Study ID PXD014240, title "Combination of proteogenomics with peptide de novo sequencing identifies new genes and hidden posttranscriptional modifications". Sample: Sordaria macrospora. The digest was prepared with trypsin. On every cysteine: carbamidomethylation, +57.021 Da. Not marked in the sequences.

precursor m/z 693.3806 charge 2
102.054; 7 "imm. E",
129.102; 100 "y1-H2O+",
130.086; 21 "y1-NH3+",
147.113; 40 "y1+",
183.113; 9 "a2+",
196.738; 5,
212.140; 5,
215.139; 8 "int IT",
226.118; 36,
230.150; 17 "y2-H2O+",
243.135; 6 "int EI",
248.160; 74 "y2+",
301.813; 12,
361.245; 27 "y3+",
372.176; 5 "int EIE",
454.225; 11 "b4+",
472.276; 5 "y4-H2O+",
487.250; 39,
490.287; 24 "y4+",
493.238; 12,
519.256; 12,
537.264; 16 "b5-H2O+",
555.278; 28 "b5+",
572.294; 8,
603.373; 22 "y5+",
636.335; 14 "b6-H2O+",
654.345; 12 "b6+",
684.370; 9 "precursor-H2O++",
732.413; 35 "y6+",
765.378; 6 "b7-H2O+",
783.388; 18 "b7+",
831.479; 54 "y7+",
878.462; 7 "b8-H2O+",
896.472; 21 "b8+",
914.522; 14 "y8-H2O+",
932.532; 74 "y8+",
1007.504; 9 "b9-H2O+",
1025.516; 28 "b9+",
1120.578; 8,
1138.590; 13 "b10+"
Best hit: (pyro)-QVDKTVEIEITK, high
Chemical formula: C61H104N14O22
Protein's organism: Sordaria macrospora
Order taken from the database: Q1-K4